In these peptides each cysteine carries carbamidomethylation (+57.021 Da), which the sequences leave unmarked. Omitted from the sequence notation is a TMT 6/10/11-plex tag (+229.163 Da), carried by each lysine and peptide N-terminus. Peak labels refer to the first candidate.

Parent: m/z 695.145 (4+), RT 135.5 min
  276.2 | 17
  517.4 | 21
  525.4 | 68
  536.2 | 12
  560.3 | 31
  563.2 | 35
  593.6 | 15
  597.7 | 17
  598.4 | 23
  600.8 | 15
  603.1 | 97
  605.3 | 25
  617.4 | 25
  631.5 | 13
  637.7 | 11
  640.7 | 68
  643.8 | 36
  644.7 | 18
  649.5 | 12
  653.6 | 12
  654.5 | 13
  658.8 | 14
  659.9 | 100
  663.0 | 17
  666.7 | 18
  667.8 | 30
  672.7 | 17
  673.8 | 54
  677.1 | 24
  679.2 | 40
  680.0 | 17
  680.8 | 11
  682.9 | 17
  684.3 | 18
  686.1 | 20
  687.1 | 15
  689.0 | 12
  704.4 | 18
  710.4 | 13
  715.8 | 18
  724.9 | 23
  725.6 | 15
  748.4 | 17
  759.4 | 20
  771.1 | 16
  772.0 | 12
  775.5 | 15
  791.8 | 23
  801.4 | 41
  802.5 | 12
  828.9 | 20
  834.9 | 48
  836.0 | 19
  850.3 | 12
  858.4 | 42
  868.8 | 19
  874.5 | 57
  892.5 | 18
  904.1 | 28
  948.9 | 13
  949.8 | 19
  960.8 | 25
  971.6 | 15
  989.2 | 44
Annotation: 276.2 = y2 +TR | 605.3 = y5 +AEE | 704.4 = y6 +V | 801.4 = y7 +P | 858.4 = y8 +G | 971.6 = y9 +L | 679.2 = y12++ +EEQ | 654.5 = b5++ | 775.5 = b7++ +LE | 904.1 = b9++ +EQ | 603.1 = b9+++ | 960.8 = b10++ +L | 640.7 = b10+++ | 989.2 = b11++ +G | 659.9 = b11+++ | 834.9 = b16+++ | 802.5 = y7 isotope
Candidates, best first:
  AYKKELEEQLGPVAEETR	0.99
Explained intensity: 40%; Backbone bonds with an ion: 9 of 17; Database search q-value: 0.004

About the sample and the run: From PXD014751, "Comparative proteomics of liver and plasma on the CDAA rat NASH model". The sample was prepared from Rattus norvegicus. Sample conditions: strain: Han Wistar (RjHan:WI); time: 12 weeks on diet; diet: CDAA and CSAA animals mixed in one TMT plex. Protease used: trypsin. Instrument: Orbitrap Fusion Lumos; fragmentation: CID. Low-resolution MS/MS; allow 0.5 m/z on fragment masses.